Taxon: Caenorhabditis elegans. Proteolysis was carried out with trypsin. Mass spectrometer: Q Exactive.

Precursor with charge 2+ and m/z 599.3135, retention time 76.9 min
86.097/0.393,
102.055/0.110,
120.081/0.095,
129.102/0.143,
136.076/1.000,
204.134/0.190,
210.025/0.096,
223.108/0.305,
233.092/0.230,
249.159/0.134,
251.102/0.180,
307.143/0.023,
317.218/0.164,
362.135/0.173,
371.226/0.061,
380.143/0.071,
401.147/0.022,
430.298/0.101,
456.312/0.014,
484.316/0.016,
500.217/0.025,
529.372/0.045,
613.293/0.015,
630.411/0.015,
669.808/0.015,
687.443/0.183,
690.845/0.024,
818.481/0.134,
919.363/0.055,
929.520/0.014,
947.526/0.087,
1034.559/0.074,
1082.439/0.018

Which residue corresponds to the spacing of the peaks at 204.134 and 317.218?
Spacing 113.084 -> leucine or isoleucine (L/I), residue mass 113.084.

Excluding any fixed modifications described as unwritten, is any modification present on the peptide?
No, none.

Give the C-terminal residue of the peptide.
The residue is lysine (K).

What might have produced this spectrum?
{"YSEMGTVIIGK": 0.99}

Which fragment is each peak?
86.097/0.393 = L/I immonium,
102.055/0.110 = E immonium,
120.081/0.095 = unassigned,
129.102/0.143 = y1-H2O,
136.076/1.000 = Y immonium,
204.134/0.190 = y2,
210.025/0.096 = unassigned,
223.108/0.305 = a2,
233.092/0.230 = b2-H2O,
249.159/0.134 = unassigned,
251.102/0.180 = b2,
307.143/0.023 = unassigned,
317.218/0.164 = y3,
362.135/0.173 = b3-H2O,
371.226/0.061 = GTVI internal,
380.143/0.071 = b3,
401.147/0.022 = unassigned,
430.298/0.101 = y4,
456.312/0.014 = unassigned,
484.316/0.016 = unassigned,
500.217/0.025 = unassigned,
529.372/0.045 = y5,
613.293/0.015 = unassigned,
630.411/0.015 = y6,
669.808/0.015 = unassigned,
687.443/0.183 = y7,
690.845/0.024 = unassigned,
818.481/0.134 = y8,
919.363/0.055 = unassigned,
929.520/0.014 = y9-H2O,
947.526/0.087 = y9,
1034.559/0.074 = y10,
1082.439/0.018 = unassigned

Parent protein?
Tr-type G domain-containing protein (erfa-3, O45622), residues 348 to 358.

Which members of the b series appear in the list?
b2 and b3.

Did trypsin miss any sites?
No.